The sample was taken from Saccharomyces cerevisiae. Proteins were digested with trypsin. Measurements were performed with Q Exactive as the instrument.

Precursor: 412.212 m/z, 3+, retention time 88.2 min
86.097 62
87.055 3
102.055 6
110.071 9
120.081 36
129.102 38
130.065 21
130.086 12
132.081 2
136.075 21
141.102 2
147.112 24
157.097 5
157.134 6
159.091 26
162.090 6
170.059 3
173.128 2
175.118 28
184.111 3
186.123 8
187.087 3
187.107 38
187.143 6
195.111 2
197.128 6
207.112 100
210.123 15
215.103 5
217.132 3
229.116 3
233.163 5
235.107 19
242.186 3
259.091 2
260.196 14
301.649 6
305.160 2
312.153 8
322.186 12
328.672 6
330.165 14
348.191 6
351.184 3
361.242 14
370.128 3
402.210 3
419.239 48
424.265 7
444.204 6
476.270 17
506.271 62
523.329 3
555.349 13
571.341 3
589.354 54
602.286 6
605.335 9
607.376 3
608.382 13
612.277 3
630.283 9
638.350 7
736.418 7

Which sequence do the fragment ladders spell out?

Since the precursor at m/z 412.212 has charge 3+, its neutral mass is 1233.614 Da.

y-ion ladder, read starting at the C-terminus, from H2O plus a proton (19.018):
y1 175.118: +156.100 = R
y2 322.186: +147.068 = F
y3 419.239: +97.053 = P
y4 506.271: +87.032 = S
y5 605.335: +99.064 = V
MH+ minus the last y ion: 629.29 = unidentified residues

b ladder (N-terminus first), start = proton (1.007):
b2 186.123: +185.116 = a gap that may be G + K (this step gives no order)
b4 444.204: +258.081 = tentatively E + E
b5 630.283: +186.079 = W

So far the sequence reads (185.116 Da)(258.081 Da)WVSPFR, with masses in place of the unread parts.

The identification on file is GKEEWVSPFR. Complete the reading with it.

- GK: calculated 185.116, observed 185.116
- EE: calculated 258.085, observed 258.081
Peptide mass: 1233.614 Da (calculated).

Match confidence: 99%
What each peak is: [(102.06, "imm. E"), (120.08, "imm. F"), (159.09, "imm. W"), (175.12, "y(1)"), (186.12, "b(2)"), (210.12, "y(3)^2"), (305.16, "y(2)-NH3"), (322.19, "y(2)"), (402.21, "y(3)-NH3"), (419.24, "y(3)"), (444.20, "b(4)"), (506.27, "y(4)"), (605.34, "y(5)"), (612.28, "b(5)-H2O"), (630.28, "b(5)")]